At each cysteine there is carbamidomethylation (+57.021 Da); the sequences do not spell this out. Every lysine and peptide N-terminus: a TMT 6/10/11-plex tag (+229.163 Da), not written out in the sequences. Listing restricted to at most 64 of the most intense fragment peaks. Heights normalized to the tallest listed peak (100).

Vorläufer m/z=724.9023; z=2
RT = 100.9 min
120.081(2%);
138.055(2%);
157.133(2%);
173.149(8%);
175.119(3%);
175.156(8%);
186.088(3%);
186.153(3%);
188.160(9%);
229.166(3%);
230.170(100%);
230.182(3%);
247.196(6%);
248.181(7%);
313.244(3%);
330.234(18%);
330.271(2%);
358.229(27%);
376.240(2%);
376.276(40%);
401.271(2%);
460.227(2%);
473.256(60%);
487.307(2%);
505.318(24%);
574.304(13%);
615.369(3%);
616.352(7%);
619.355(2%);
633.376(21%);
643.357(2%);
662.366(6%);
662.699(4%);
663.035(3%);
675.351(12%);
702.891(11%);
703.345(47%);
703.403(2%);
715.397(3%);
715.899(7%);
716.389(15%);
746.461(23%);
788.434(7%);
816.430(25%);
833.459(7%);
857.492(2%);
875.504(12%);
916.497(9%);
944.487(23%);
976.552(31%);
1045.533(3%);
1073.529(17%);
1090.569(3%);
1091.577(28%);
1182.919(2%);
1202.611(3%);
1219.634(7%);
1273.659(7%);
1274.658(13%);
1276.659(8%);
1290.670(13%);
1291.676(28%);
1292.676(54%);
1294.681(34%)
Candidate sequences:
1. QDTELQEK - near certain, 99%
Chemical formula: C56[13C]8H107N13[15N]2O22; Theoretical neutral mass: 1447.7924 Da; Error: -1.6 ppm; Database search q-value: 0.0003; Protein match: Centrosomal protein of 170 kDa (CEP170, Q5SW79)
Peak annotations:
y1 376.276
y2 505.318
y3 633.376
y4 746.461
y5 875.504
y6 976.552
y7 1091.577
b1 358.229
b2 473.256
b3 574.304
b4 703.345
b5 816.430
b6 944.487
b7 1073.529
y2-18 487.307
y3-18 615.369
y3-17 616.352
y5-18 857.492
a1 330.234
a4 675.351
a5 788.434
a6 916.497
a7 1045.533
prec-18^2 715.899
prec-17^2 716.389
cleaved tag 230.170

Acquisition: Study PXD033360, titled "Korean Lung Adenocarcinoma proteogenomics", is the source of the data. Sample organism: Homo sapiens. Recorded for this sample: material: lung tissue; clinical group: never-smoker lung adenocarcinoma without EGFR or ALK alteration; extract: tryptic peptides, high-pH reversed-phase fraction, global proteome; fraction: 12. Protease for the digest: trypsin. Spectra were acquired by HCD fragmentation; the instrument was Q Exactive.